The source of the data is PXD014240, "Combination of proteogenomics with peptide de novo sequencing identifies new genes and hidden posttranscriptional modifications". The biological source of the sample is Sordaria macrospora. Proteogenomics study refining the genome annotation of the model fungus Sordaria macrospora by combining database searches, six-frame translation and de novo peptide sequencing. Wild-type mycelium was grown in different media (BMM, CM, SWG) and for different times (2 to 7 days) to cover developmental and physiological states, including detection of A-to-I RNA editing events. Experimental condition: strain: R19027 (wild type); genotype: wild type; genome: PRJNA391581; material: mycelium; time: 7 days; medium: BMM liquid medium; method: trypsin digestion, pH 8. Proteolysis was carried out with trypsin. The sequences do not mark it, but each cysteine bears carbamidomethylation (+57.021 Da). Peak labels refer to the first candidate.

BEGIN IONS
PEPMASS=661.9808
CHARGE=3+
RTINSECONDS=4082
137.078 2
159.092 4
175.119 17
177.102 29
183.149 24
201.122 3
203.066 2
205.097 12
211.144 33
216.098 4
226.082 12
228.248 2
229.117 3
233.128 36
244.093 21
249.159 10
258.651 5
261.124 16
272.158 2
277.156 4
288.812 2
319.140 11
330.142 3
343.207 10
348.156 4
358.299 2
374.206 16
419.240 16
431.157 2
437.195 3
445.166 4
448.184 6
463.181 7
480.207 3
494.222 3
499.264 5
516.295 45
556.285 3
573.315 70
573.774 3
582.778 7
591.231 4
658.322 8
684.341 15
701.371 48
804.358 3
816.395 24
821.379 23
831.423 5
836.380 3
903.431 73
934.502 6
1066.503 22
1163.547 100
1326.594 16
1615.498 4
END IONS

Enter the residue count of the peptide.
17 residues in total.

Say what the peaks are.
y1 (175.12), y3 (419.24), y4 (516.30), y4^2 (258.65), y5 (573.32), y6 (701.37), y7 (816.40), y8 (903.43), y9 (1066.50), y10 (1163.55), y11 (1326.59), b2 (205.10), b3 (319.14), b4 (448.18), b6 (658.32), b7 (821.38), y4-NH3 (499.26), y5-NH3 (556.29), y6-NH3 (684.34), b4-NH3 (431.16), b7-NH3 (804.36), a2 (177.10), internal PL-CO (183.15), internal SD (203.07), internal PL (211.14), internal NE-CO (216.10), internal NE-H2O (226.08), internal YP-CO (233.13), internal NE (244.09), internal LY-CO (249.16), internal YP (261.12), internal LY (277.16), internal PYS-H2O (330.14), internal PYS (348.16), internal PLY (374.21), internal PYSD (463.18)

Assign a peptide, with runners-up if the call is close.
GFNEPLYPYSDQGPPFR, probability 0.99

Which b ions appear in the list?
b2, b3, b4, b6 and b7.

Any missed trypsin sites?
No missed sites.

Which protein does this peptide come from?
Xaa-Pro aminopeptidase (SMACR_02260, A0A8S8ZKV1), residues 99 to 115.

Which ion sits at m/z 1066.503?
Identity of m/z 1066.503: y9 - the last 9 residues (YSDQGPPFR), charge 1+.